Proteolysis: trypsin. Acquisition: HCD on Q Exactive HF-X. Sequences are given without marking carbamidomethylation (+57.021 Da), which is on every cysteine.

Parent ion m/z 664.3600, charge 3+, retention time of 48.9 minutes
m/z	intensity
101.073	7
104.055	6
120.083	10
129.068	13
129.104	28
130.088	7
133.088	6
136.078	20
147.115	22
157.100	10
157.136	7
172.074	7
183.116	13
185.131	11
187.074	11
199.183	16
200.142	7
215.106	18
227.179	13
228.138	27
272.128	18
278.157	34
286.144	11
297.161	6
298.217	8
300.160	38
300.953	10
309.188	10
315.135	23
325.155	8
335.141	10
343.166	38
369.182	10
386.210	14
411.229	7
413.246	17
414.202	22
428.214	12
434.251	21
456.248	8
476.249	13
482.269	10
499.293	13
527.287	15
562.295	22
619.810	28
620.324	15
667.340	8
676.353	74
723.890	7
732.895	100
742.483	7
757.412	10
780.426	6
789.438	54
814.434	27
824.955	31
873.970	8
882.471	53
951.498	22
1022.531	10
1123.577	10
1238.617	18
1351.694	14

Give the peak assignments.
y1 +K	147.12
y2 +M	278.16
y4 +GV	434.25
y7 +HSV	757.41
y8 +G	814.43
y9 +H	951.50
y9²⁺	476.25
y10 +A	1022.53
y11 +T	1123.58
y11²⁺	562.30
y12 +D	1238.62
y12²⁺	619.81
y13 +I	1351.69
y13²⁺	676.35
y14²⁺ +I	732.90
y15²⁺ +L	789.44
y16²⁺ +A	824.96
y17²⁺ +D	882.47
b2 +AG	129.07
b3 +V	228.14
b4 +D	343.17
b5 +A	414.20
b6 +L	527.29
y1-H2O	129.10
y1-NH3	130.09
y13-H2O²⁺	667.34
y14-H2O²⁺	723.89
y15-H2O²⁺	780.43
b4-H2O	325.16
a2	101.07
a3	200.14
a5	386.21
a6	499.29
internal-GV	157.10
internal-AL-CO	157.14
internal-AL	185.13
internal-DA	187.07
internal-LI-CO	199.18
internal-VD	215.11
internal-LI	227.18
internal-GVD	272.13
internal-VDA	286.14
internal-ALI	298.22
internal-DAL	300.16
internal-DALI	413.25
M immonium	104.06

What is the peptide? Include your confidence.
AGVDALIIDTAHGHSVGVMK
Certainty: 99%